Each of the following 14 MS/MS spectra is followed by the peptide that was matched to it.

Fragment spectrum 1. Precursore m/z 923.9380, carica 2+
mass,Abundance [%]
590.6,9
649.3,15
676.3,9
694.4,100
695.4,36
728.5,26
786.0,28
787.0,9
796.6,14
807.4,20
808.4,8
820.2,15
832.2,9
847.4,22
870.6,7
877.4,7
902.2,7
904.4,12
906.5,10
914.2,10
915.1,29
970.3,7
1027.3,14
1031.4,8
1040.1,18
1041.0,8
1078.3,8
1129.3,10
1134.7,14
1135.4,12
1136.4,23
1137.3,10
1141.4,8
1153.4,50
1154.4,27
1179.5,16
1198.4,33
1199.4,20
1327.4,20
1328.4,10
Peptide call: LYDKEGNGYIPTSC[Methylthio]LK (99%)
Cleavages seen: 7 of 15
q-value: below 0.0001
Taxon: Bemisia tabaci
Assigned peaks: {"y6": 694.4, "y7": 807.4, "y8": 970.3, "y9": 1027.3, "y10": 1141.4, "y11": 1198.4, "y12": 1327.4, "b7": 820.2, "b8": 877.4, "b10": 1153.4, "b10-H2O": 1135.4, "b10-NH3": 1136.4, "y6 isotope": 695.4, "y7 isotope": 808.4, "b10-NH3 isotope": 1137.3, "b10 isotope": 1154.4, "y11 isotope": 1199.4, "y12 isotope": 1328.4}

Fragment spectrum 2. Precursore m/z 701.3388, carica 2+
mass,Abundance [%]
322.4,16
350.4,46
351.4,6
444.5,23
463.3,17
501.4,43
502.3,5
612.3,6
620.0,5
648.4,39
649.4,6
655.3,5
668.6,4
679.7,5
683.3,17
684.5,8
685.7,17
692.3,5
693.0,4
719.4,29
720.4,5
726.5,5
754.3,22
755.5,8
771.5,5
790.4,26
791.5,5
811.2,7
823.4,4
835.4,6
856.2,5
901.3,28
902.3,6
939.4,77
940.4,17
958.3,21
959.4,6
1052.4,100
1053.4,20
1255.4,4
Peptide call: YWLC[Methylthio]AAFGPSIK (99%)
Cleavages seen: 8 of 11
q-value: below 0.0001
Taxon: Bemisia tabaci
Assigned peaks: {"y4": 444.5, "y5": 501.4, "y6": 648.4, "y7": 719.4, "y8": 790.4, "y9": 939.4, "y10": 1052.4, "y11(2+)": 620.0, "b2": 350.4, "b3": 463.3, "b4": 612.3, "b5": 683.3, "b6": 754.3, "b7": 901.3, "b8": 958.3, "a2": 322.4, "a5": 655.3, "a6": 726.5, "precursor-H2O(2+)": 692.3, "b2 isotope": 351.4, "y5 isotope": 502.3, "y6 isotope": 649.4, "b5 isotope": 684.5, "y7 isotope": 720.4, "y8 isotope": 791.5, "b7 isotope": 902.3, "b8 isotope": 959.4, "y10 isotope": 1053.4}

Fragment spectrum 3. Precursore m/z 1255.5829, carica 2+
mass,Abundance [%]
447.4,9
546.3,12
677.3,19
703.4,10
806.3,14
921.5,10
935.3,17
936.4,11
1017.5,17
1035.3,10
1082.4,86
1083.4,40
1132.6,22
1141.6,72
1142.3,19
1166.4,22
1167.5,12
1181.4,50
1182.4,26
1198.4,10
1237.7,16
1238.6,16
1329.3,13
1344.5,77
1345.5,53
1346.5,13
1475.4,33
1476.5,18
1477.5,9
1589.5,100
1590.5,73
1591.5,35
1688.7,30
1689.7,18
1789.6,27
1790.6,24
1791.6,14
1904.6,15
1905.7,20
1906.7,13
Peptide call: LDTFEDTVNMYVFEEMVDGKK (99%)
Cleavages seen: 14 of 20
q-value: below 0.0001
Taxon: Bemisia tabaci
Assigned peaks: {"y4": 447.4, "y5": 546.3, "y6": 677.3, "y7": 806.3, "y8": 935.3, "y9": 1082.4, "y10": 1181.4, "y11": 1344.5, "y12": 1475.4, "y13": 1589.5, "y14": 1688.7, "y15": 1789.6, "y16": 1904.6, "y19(2+)": 1141.6, "b8": 921.5, "b9": 1035.3, "b10": 1166.4, "b11": 1329.3, "y19-H2O(2+)": 1132.6, "y17(2+) or b9-H2O": 1017.5, "y8 isotope": 936.4, "y9 isotope": 1083.4, "b10 isotope": 1167.5, "y10 isotope": 1182.4, "y11 isotope": 1345.5, "y12 isotope": 1476.5, "y13 isotope": 1590.5, "y14 isotope": 1689.7, "y15 isotope": 1790.6, "y16 isotope": 1905.7}

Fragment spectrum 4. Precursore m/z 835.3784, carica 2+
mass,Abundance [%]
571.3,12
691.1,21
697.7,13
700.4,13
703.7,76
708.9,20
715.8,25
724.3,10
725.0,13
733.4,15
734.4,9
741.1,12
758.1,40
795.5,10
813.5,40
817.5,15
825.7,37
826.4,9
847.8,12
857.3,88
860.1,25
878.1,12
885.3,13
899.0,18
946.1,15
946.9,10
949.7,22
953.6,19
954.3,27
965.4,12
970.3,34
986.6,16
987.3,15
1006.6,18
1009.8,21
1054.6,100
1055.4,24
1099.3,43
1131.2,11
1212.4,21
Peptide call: TDLQIELPSEC[Methylthio]YGR (90%)
Cleavages seen: 4 of 13
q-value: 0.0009
Taxon: Bemisia tabaci
Assigned peaks: {"y7": 857.3, "y8": 970.3, "y9": 1099.3, "y10": 1212.4, "b5": 571.3, "b6": 700.4, "b7": 813.5, "precursor-H2O(2+)": 826.4}

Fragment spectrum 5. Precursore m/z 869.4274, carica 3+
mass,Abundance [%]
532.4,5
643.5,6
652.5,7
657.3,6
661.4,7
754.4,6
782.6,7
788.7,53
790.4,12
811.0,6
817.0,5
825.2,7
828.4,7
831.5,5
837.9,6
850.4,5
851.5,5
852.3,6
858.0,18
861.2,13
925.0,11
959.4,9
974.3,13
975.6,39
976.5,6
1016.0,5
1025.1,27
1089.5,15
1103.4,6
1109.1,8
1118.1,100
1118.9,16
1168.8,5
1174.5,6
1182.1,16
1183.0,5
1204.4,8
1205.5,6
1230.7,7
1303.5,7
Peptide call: NEKGEVTSETVEVTEIAEEKQEK (99%)
Cleavages seen: 14 of 22
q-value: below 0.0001
Taxon: Bemisia tabaci
Assigned peaks: {"y4": 532.4, "y5": 661.4, "y6": 790.4, "y7": 861.2, "y9": 1103.4, "y10": 1204.4, "y16(2+)": 925.0, "y17(2+)": 975.6, "y18(2+)": 1025.1, "y19(2+)": 1089.5, "y20(2+)": 1118.1, "y21(2+)": 1182.1, "y21(3+)": 788.7, "b6": 657.3, "b11": 1174.5, "b22(2+)": 1230.7, "y8 or b9": 974.3, "y10 isotope": 1205.5}

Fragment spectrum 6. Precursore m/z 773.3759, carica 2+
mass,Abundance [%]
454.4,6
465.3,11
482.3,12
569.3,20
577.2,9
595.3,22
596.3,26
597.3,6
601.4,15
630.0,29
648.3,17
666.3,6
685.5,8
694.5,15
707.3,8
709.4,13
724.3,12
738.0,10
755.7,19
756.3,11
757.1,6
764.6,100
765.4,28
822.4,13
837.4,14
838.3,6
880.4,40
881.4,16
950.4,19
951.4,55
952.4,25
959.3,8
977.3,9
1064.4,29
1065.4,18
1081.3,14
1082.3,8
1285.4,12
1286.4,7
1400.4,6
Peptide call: ASEGHLNLQMGFNK (99%)
Cleavages seen: 11 of 13
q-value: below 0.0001
Taxon: Bemisia tabaci
Assigned peaks: {"y4": 465.3, "y5": 596.3, "y6": 724.3, "y7": 837.4, "y8": 951.4, "y10(2+)": 601.4, "y11(2+)": 630.0, "y12(2+)": 694.5, "y13(2+)": 738.0, "b5": 482.3, "b6": 595.3, "b7": 709.4, "b8": 822.4, "b9": 950.4, "b10": 1081.3, "b12": 1285.4, "y6-NH3": 707.3, "y12-H2O(2+)": 685.5, "b6-H2O": 577.2, "a5": 454.4, "y9 or b10-NH3": 1064.4, "precursor-H2O(2+)": 764.6, "y5 isotope": 597.3, "y7 isotope": 838.3, "y8 isotope": 952.4, "b10 isotope": 1082.3, "b12 isotope": 1286.4}

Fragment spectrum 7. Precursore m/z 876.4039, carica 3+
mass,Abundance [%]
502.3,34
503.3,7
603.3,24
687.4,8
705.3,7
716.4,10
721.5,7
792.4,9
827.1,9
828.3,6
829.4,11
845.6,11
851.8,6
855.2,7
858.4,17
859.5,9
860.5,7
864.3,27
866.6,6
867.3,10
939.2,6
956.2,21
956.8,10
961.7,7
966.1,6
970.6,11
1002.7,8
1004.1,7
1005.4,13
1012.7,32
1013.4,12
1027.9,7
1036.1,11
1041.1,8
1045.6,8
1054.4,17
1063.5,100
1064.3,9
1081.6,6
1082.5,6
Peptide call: ASDSSGTVSSC[Methylthio]TAQLIVEELTPEEK (90%)
Cleavages seen: 7 of 24
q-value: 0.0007
Taxon: Bemisia tabaci
Assigned peaks: {"y4": 502.3, "y5": 603.3, "y6": 716.4, "y7": 845.6, "b8": 705.3, "b9": 792.4, "b15(2+)": 721.5, "b19(2+)": 956.8, "b20(2+)": 1012.7, "b21(2+)": 1063.5, "y18-H2O(2+)": 1002.7, "y20-H2O(2+)": 1081.6, "b8-H2O": 687.4, "b20-H2O(2+)": 1004.1, "y4 isotope": 503.3}

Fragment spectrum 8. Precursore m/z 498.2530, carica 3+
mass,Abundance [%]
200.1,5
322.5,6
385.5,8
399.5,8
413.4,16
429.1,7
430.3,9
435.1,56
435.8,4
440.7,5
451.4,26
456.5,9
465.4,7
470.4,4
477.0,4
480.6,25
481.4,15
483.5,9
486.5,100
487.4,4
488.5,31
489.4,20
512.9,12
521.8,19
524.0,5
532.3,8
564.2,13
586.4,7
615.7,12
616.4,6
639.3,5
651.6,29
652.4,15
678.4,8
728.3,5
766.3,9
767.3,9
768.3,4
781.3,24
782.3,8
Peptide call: KSDVGPGSSNLEFR (99%)
Cleavages seen: 7 of 13
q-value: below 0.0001
Taxon: Bemisia tabaci
Assigned peaks: {"y3": 451.4, "y4": 564.2, "y5": 678.4, "y10(2+)": 532.3, "y12(2+)": 639.3, "b4": 430.3, "b8": 728.3, "b10(2+)": 465.4, "b11(2+)": 521.8, "b12(2+)": 586.4, "b5-NH3": 470.4, "b10-H2O(2+)": 456.5, "b11-H2O(2+)": 512.9}

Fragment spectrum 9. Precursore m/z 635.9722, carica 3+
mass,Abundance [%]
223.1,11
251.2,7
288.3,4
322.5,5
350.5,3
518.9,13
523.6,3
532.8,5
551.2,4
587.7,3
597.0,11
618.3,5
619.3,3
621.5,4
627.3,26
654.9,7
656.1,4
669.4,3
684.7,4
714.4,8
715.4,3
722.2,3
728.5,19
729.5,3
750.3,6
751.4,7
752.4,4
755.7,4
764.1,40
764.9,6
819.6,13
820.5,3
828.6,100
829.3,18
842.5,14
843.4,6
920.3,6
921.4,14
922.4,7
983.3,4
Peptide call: SYEAFDHTIQYSFGLK (99%)
Cleavages seen: 7 of 15
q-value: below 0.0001
Taxon: Bemisia tabaci
Assigned peaks: {"y5": 551.2, "y6": 714.4, "y7": 842.5, "y11(2+)": 654.9, "y12(2+)": 728.5, "y13(2+)": 764.1, "y14(2+)": 828.6, "b2": 251.2, "b9(2+)": 532.8, "b10(2+)": 597.0, "y14-H2O(2+)": 819.6, "a2": 223.1, "y6 isotope": 715.4, "y7 isotope": 843.4}

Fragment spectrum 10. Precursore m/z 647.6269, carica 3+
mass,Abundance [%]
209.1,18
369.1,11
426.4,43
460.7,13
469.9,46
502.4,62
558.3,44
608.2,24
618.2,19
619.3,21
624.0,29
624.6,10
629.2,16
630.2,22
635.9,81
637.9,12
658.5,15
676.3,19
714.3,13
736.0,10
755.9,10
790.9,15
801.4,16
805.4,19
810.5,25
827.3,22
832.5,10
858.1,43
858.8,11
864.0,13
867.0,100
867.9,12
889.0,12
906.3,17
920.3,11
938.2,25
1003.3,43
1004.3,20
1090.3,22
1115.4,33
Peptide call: AHIC[Methylthio]HQDSPTEWETLK (99%)
Cleavages seen: 10 of 15
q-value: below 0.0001
Taxon: Bemisia tabaci
Assigned peaks: {"y5": 676.3, "y6": 805.4, "y7": 906.3, "y8": 1003.3, "y8(2+)": 502.4, "y9": 1090.3, "y12(2+)": 736.0, "y13(2+)": 810.5, "y14(2+)": 867.0, "b2": 209.1, "b5": 608.2, "b7(2+)": 426.4, "b8": 938.2, "b8(2+)": 469.9, "b13(2+)": 790.9, "y13-H2O(2+)": 801.4, "b8-H2O": 920.3, "b8-H2O(2+)": 460.7, "b14-H2O(2+)": 832.5, "b15-H2O(2+)": 889.0, "y15(3+) or b11-H2O(2+)": 624.0, "y8 isotope": 1004.3}

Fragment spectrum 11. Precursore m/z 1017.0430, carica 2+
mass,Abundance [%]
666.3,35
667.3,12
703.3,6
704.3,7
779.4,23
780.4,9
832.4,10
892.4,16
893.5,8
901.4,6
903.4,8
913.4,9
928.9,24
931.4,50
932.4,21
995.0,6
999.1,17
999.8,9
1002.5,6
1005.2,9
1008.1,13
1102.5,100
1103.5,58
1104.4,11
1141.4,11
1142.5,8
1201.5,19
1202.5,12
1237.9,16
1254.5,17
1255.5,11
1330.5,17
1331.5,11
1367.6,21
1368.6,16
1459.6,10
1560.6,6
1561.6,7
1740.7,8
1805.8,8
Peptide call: KVGSTTEEVPIIIGGEEFK (99%)
Cleavages seen: 10 of 18
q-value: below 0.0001
Taxon: Bemisia tabaci
Assigned peaks: {"y6": 666.3, "y7": 779.4, "y8": 892.4, "y9": 1005.2, "y10": 1102.5, "y11": 1201.5, "y12": 1330.5, "y13": 1459.6, "y14": 1560.6, "y17": 1805.8, "b7": 703.3, "b8": 832.4, "b9": 931.4, "b11": 1141.4, "b12": 1254.5, "b13": 1367.6, "b9-H2O": 913.4, "precursor-H2O(2+)": 1008.1, "y6 isotope": 667.3, "y7 isotope": 780.4, "y8 isotope": 893.5, "b9 isotope": 932.4, "y10 isotope": 1103.5, "b11 isotope": 1142.5, "y11 isotope": 1202.5, "b12 isotope": 1255.5, "y12 isotope": 1331.5, "b13 isotope": 1368.6, "y14 isotope": 1561.6}

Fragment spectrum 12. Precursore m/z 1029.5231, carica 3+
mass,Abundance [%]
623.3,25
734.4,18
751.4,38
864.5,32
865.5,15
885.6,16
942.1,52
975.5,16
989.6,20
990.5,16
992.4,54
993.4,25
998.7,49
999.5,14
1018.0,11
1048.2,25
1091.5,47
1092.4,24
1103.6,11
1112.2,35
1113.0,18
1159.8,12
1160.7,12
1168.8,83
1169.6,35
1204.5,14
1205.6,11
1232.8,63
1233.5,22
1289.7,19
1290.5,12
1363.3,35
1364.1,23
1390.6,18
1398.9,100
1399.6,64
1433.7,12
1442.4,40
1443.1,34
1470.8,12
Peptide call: M[Oxidation]SDLSTVYEHLSYINLLVQLQNFASGK (90%)
Cleavages seen: 11 of 26
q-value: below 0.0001
Assigned peaks: {"y6": 623.3, "y7": 751.4, "y8": 864.5, "y9": 992.4, "y10": 1091.5, "b15(2+)": 885.6, "b16(2+)": 942.1, "b17(2+)": 998.7, "b18(2+)": 1048.2, "b19(2+)": 1112.2, "b20(2+)": 1168.8, "b21(2+)": 1232.8, "b22(2+)": 1289.7, "b23(2+)": 1363.3, "b24(2+)": 1398.9, "b25(2+)": 1442.4, "y7-NH3": 734.4, "y9-NH3": 975.5, "b17-H2O(2+)": 989.6, "b20-H2O(2+)": 1159.8, "y8 isotope": 865.5, "y9 isotope": 993.4, "y10 isotope": 1092.4}

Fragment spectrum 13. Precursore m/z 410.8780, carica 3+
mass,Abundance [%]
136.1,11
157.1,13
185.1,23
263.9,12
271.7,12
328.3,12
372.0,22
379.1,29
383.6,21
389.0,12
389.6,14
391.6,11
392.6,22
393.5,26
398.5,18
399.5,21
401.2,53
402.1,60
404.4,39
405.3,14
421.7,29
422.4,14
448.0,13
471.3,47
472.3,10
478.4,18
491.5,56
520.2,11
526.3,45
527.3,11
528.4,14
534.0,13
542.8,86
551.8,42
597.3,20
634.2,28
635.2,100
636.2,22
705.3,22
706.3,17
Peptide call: RAENYAHIEK (99%)
Cleavages seen: 6 of 9
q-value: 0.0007
Taxon: Bemisia tabaci
Assigned peaks: {"y4": 526.3, "y4(2+)": 263.9, "y5": 597.3, "b4": 471.3, "b5": 634.2, "b6": 705.3, "b7(2+)": 421.7, "b8(2+)": 478.4, "b9(2+)": 542.8, "Imm-Y": 136.1, "b4 isotope": 472.3, "y4 isotope": 527.3}

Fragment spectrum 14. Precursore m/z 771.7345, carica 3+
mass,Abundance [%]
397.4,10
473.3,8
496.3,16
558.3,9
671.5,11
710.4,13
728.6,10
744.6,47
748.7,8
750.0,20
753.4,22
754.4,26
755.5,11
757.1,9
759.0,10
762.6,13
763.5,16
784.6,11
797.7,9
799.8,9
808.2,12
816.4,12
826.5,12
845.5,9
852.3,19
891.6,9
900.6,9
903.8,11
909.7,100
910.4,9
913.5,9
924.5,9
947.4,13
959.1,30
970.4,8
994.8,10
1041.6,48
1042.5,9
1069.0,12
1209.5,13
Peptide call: [Gln->pyro-Glu]-QITAVDSQPMFDGGVLINVLGR (90%)
Cleavages seen: 9 of 21
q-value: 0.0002
Taxon: Bemisia tabaci
Assigned peaks: {"y5": 558.3, "y6": 671.5, "y7": 784.6, "y14(2+)": 744.6, "y16(2+)": 852.3, "y17(2+)": 909.7, "y18(2+)": 959.1, "y19(2+)": 994.8, "b5": 496.3, "b8": 826.5, "b20(2+)": 1041.6}

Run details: The biological material was derived from Bemisia tabaci. Whole-body proteomes of nine laboratory-reared whitefly populations from two cryptic species (MEAM1 and MED) differing in their ability to transmit Tomato yellow leaf curl virus were compared. The aim was to find insect and bacterial symbiont proteins associated with efficient virus transmission, with three biological and three technical replicates per population. Sample details: material: whole adult insects; medium: cotton seedlings. Peptides were produced with trypsin as the protease. Spectra were acquired on LTQ Orbitrap Velos. MS2 resolution: low (0.5 m/z tolerance).